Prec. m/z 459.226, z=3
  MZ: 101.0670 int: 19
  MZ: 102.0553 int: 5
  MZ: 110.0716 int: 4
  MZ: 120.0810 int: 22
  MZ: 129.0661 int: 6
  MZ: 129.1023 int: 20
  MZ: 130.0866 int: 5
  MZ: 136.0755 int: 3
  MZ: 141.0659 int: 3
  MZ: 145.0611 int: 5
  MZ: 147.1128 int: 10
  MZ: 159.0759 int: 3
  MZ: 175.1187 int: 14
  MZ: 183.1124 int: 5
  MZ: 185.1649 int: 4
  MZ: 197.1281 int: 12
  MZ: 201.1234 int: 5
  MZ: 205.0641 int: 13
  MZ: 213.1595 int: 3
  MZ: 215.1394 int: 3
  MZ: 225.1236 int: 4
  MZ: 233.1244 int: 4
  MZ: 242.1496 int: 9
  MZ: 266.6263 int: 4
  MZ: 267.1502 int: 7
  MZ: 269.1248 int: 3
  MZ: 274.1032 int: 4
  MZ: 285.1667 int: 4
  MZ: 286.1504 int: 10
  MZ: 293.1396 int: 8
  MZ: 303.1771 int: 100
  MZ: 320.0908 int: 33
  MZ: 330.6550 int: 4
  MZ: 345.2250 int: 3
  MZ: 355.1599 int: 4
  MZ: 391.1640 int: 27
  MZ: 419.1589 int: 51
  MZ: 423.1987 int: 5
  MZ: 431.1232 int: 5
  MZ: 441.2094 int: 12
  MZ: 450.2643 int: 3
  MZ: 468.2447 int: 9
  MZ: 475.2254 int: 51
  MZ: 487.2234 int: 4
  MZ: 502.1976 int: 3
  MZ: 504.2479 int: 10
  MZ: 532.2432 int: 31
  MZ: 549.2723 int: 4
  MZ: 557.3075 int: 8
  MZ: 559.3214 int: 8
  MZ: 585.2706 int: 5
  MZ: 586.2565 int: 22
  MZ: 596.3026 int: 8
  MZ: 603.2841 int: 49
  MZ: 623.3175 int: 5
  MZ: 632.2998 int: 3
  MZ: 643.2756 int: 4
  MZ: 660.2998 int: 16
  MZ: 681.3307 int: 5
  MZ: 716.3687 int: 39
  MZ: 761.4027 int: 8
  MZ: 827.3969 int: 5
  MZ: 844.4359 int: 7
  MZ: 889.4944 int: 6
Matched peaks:
  175.1187 y1
  303.1771 y2
  475.2254 y4
  603.2841 y5
  716.3687 y6
  205.0641 b2
  320.0908 b3
  419.1589 b4
  532.2432 b5
  660.2998 b6
  285.1667 y2-H2O
  286.1504 y2-NH3
  585.2706 y5-H2O
  586.2565 y5-NH3
  293.1396 y5-H2O 2+
  827.3969 y7-NH3
  141.0659 b2-CH4SO
  355.1599 b4-CH4SO
  468.2447 b5-CH4SO
  596.3026 b6-CH4SO
  643.2756 b6-NH3
  391.1640 a4
  504.2479 a5
  185.1649 VI-CO internal
  213.1595 VI internal
  242.1496 IQ internal
Candidate: M(ox)GDVIQLQGDQR (prob. 99%)
Mods: oxidation on M1; Monoisotopic mass: 1374.6562 Da; Matched intensity: 68%; Cleavages seen: 9 of 11; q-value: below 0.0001; Protein: SUI1 domain-containing protein (SMACR_05425, A0A8S8ZEB6); Organism: Sordaria macrospora; Residues whose order the peaks leave open: M1-G2, G9-D10

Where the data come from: Sample origin: Sordaria macrospora. Conditions of this sample: strain: R19027 (wild type); genotype: wild type; genome: PRJNA391581; material: mycelium; time: 7 days; medium: BMM liquid medium; method: trypsin digestion, pH 8. The proteins had been digested by trypsin.